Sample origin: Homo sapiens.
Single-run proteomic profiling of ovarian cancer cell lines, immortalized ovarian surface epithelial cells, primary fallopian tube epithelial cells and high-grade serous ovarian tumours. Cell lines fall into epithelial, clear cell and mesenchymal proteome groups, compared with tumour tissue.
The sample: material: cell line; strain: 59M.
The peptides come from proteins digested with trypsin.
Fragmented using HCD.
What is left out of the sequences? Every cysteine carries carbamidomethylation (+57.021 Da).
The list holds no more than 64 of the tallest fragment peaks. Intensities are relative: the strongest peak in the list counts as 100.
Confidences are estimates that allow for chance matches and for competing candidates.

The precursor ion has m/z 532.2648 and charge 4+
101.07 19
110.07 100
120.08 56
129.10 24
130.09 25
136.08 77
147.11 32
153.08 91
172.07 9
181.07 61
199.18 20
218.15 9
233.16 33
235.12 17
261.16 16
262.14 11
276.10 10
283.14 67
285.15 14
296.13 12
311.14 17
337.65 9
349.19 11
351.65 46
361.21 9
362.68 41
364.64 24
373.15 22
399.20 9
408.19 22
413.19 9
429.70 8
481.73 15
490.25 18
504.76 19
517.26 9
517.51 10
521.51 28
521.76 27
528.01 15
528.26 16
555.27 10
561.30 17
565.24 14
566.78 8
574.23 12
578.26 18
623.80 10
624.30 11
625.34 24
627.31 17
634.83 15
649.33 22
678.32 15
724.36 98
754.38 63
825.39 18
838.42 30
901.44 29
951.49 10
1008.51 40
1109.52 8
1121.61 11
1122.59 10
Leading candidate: (carb)-HPDSHQLFIGNLPHEVDK
ID confidence: very strong, 99%
Alternative assignments: none close
Mods: carbamylation on the N-terminus; Mass error: -1.9 ppm; Matched intensity: 60%; Source protein: Ras GTPase-activating protein-binding protein 1 (G3BP1, Q13283); Order taken from the database: P2-Q6, N11-L12
Fragment assignments: 147.11 is y1, 262.14 is y2, 361.21 is y3, 490.25 is y4, 627.31 is y5, 724.36 is y6, 362.68 is y6²⁺, 951.49 is y8, 1008.51 is y9, 504.76 is y9²⁺, 1121.61 is y10, 561.30 is y10²⁺, 634.83 is y11²⁺, 649.33 is y17³⁺, 181.07 is b1, 373.15 is b6²⁺, 429.70 is b7²⁺, 129.10 is y1-H2O, 130.09 is y1-NH3, 364.64 is b6-NH3²⁺, 153.08 is a1, 528.01 is precursor-NH3⁴⁺, 172.07 is internal GN, 233.16 is internal LF-CO, 235.12 is internal PH, 261.16 is internal LF, 285.15 is internal IGN, 565.24 is internal PDSHQ, 578.26 is internal PHEVD, 678.32 is internal PDSHQL, 101.07 is immonium Q, 110.07 is immonium H, 120.08 is immonium F, 528.26 is precursor-NH3⁴⁺ iso1